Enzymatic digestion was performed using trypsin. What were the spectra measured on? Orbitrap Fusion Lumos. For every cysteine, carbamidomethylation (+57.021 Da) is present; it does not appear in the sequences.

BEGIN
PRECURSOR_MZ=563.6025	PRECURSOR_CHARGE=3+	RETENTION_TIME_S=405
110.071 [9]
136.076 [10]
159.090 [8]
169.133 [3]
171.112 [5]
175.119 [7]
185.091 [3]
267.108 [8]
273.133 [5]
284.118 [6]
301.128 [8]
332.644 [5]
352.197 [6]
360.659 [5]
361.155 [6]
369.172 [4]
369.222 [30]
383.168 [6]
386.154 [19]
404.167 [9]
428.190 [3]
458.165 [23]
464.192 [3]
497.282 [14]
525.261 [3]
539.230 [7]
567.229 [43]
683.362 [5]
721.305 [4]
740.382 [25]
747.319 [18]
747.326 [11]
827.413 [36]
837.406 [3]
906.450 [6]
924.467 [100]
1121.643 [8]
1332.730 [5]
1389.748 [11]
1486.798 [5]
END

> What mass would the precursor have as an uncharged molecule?
In daltons, 1687.786, from (m/z − 1.00728) × 3.

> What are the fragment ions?
175.12  y1
369.22  y3
497.28  y4
683.36  y5
740.38  y6
827.41  y7
924.47  y8
267.11  b2
404.17  b3
567.23  b4
284.12  b4^2+
332.64  b5^2+
383.17  b6^2+
352.20  y3-NH3
906.45  y8-H2O
386.15  b3-H2O
747.32  b6-H2O
185.09  internal-PS
273.13  internal-HY-CO
301.13  internal-HY
428.19  internal-PSGW
110.07  Imm-H
136.08  Imm-Y
159.09  Imm-W

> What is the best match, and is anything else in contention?
HEHYPTPSGWQPPR 99%

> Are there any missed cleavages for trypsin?
Zero missed sites.

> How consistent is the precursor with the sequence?
Against the calculated m/z of 563.6025, the error is +0.1 ppm.

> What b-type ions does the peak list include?
b2, b3, b4, b5 and b6.

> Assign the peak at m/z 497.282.
The annotation at m/z 497.282 is y4, which stands for the last 4 residues (QPPR), charge 1+.